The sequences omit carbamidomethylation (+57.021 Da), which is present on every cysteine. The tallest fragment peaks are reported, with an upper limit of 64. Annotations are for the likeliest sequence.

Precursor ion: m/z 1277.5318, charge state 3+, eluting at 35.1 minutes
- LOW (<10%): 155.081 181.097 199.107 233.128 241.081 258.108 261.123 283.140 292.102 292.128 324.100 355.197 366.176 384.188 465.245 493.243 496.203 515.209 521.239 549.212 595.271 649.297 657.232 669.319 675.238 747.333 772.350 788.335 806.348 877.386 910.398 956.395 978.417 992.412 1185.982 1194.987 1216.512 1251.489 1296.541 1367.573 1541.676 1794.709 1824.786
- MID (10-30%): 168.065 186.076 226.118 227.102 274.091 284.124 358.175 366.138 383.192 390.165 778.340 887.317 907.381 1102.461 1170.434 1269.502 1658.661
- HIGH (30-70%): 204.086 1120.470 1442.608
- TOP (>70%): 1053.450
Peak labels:
y8: 956.395
y9 +P: 1053.450
y10 +Y: 1216.512
y12 +PE: 1442.608
y13 +V: 1541.676
y16 +PGE: 1824.786
b2 +YC: 324.100
b4 +PQ: 549.212
b7 +GTV: 806.348
b8 +A: 877.386
b9 +D: 992.412
b11 +GA: 1120.470
b18: 1794.709
y3-18: 258.108
y5-18: 515.209
b7-18: 788.335
b11-18: 1102.461
internal GAP: 226.118
internal PQG: 283.140
internal PGE: 284.124
internal YPP: 358.175
internal PGEV: 383.192
internal PQGT: 384.188
internal PEY: 390.165
internal PDPGE: 496.203
internal YPPY: 521.239
internal PDPGEV: 595.271
internal PPYYQ: 649.297
internal PEYPPY: 747.333
internal PPYYQE: 778.340
Top candidate: YCPQGTVADGAPSGTGDCPDPGEVPEYPPYYQEEAG (90%)
Formula: C165H232N40O62S2
Calculated monoisotopic mass: 3829.5672 Da
Explained intensity: 54%
Backbone bonds with an ion: 13 of 35
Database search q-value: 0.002
Measured neutral mass: 3829.574 Da
Specificity: one end was not made by the enzyme

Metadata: The peptides result from digestion with trypsin. Fragmentation type: HCD.